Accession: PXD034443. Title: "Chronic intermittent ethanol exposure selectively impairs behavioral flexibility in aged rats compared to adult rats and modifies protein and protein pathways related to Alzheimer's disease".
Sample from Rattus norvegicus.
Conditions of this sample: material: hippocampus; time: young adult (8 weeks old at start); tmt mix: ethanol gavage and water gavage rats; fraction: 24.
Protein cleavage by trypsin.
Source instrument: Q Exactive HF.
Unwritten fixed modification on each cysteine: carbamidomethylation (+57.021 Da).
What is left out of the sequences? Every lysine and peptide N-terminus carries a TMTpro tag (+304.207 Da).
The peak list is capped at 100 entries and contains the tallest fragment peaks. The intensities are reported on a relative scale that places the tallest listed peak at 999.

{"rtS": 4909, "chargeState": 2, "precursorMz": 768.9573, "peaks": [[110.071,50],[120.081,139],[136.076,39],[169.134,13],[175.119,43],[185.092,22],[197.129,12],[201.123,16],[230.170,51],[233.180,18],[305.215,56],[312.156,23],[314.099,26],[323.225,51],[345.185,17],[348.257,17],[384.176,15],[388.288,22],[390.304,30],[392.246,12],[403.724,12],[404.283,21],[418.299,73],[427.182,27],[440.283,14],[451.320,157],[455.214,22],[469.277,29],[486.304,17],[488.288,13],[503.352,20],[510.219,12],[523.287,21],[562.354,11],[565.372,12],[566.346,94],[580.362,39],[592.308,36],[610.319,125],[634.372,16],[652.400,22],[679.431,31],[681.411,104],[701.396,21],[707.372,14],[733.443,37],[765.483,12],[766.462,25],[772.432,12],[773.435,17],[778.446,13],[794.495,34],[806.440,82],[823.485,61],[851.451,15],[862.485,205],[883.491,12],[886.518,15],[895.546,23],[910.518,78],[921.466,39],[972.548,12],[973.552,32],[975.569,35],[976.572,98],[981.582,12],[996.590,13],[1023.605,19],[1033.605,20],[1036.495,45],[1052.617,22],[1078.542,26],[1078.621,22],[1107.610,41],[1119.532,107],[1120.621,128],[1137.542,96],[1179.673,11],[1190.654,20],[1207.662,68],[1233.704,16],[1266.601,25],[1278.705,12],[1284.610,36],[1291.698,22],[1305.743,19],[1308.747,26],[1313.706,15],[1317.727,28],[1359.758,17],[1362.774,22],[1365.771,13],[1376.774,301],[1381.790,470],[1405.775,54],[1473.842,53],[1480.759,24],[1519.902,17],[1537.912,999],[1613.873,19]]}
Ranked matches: {"IFSLAGSAPLTR": "90%"}
Formula: C64[13C]7H118N16[15N]2O19
Calculated monoisotopic mass: 1535.8996 Da
Mass error: +0.3 ppm
Explained intensity: 9%
Bonds covered: 7 of 11
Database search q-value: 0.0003
Measured neutral mass: 1535.900 Da
Explained peaks: imm F = 120.081 | b1 = 418.299 | whole tag = 305.215 | y1 = 175.119 | a1 = 390.304 | y4-17 = 469.277 | b3 = 652.400 | y7 = 701.396 | b8-18 = 1033.605 | y4 = 486.304 | y8 = 772.432 | b2 = 565.372 | y10 = 972.548 | b4 = 765.483
Likely interfering peptide: VVTEEIMTTTTITEK [z=3] - y1 = 451.320 | b2 = 503.352 | y2 = 580.362 | y3 = 681.411 | b4 = 733.443 | y4 = 794.495 | b5 = 862.485 | y5 = 895.546 | b6 = 975.569 | y6 = 996.590 | b8 = 1207.662